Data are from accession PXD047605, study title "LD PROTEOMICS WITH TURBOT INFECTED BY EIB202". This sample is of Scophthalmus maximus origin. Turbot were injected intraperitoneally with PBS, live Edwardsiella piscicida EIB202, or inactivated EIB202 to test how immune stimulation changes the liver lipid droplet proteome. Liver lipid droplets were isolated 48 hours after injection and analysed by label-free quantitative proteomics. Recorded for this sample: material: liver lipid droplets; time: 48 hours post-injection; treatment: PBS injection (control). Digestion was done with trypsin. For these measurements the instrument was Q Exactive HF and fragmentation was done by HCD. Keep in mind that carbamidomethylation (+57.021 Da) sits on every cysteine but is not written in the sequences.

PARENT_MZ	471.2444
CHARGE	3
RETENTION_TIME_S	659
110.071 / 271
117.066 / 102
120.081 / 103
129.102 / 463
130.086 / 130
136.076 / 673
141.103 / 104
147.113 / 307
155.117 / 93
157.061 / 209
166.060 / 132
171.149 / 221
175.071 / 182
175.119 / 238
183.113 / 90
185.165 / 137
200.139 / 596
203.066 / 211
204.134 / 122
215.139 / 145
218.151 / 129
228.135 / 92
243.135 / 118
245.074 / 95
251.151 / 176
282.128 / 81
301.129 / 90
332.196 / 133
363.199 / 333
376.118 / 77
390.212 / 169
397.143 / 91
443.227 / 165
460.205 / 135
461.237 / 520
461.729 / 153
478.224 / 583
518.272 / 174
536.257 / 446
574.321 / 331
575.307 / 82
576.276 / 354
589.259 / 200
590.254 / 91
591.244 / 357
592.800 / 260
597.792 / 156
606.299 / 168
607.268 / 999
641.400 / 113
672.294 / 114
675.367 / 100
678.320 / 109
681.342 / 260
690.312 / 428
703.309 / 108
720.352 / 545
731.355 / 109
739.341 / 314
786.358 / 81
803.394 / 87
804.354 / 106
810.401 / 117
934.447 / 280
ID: NIIHGSDTLENAK
Estimated confidence: 99%
Molecular formula: C59H98N18O22; Theoretical neutral mass: 1410.7103 Da; Error: +0.8 ppm; Share of listed intensity explained: 32%; Bond coverage: 9 of 12; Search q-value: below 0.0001
Marked peaks:
110.071 imm. H
129.102 y1-18
130.086 y1-17
147.113 y1
200.139 a2
218.151 y2
228.135 b2
332.196 y3
443.227 y4-18
461.237 y4
518.272 b5-17
536.257 y10^2+
574.321 y5
592.800 y11^2+
597.792 b11^2+
675.367 y6
934.447 y9